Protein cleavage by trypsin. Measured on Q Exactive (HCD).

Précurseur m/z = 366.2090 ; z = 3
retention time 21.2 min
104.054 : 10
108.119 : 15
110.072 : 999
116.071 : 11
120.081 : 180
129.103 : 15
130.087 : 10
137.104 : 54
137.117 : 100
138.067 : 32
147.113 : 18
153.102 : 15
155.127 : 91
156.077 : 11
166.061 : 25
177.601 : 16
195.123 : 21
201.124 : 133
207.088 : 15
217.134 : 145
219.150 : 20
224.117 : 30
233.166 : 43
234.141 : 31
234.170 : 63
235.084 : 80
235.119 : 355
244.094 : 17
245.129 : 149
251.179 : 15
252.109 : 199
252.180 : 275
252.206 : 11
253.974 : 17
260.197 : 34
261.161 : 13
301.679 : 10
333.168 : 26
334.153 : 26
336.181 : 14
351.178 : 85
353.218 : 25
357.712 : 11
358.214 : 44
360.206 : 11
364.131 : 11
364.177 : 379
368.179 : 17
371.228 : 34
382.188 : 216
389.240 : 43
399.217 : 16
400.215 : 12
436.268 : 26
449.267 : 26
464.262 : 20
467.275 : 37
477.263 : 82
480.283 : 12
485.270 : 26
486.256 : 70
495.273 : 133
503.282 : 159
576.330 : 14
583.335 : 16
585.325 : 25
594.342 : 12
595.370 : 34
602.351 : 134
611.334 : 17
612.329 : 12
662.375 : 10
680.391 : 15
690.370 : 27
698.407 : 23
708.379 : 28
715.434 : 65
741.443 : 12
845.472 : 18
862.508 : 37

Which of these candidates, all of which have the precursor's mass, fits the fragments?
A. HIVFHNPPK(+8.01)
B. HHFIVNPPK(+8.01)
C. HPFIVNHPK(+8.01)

Candidate C.

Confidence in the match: confident
Assignments: 155.13 is y1+ | 252.18 is y2+ | 389.24 is y3+ | 195.12 is y3++ | 503.28 is y4+ | 602.35 is y5+ | 301.68 is y5++ | 715.43 is y6+ | 862.51 is y7+ | 480.28 is y8++ | 235.12 is b2+ | 382.19 is b3+ | 495.27 is b4+ | 594.34 is b5+ | 708.38 is b6+ | 137.12 is y1-H2O+ | 234.17 is y2-H2O+ | 371.23 is y3-H2O+ | 485.27 is y4-H2O+ | 486.26 is y4-NH3+ | 585.33 is y5-NH3+ | 698.41 is y6-NH3+ | 845.47 is y7-NH3+ | 364.18 is b3-H2O+ | 477.26 is b4-H2O+ | 576.33 is b5-H2O+ | 690.37 is b6-H2O+ | 467.28 is a4+ | 680.39 is a6+ | 360.21 is prec-H2O+++ | 217.13 is PF-CO internal | 224.12 is NH-CO internal | 233.17 is FI-CO internal | 245.13 is PF internal | 252.11 is NH internal | 261.16 is FI internal | 351.18 is VNH internal | 358.21 is PFI internal | 464.26 is IVNH internal | 110.07 is imm(H) | 120.08 is imm(F)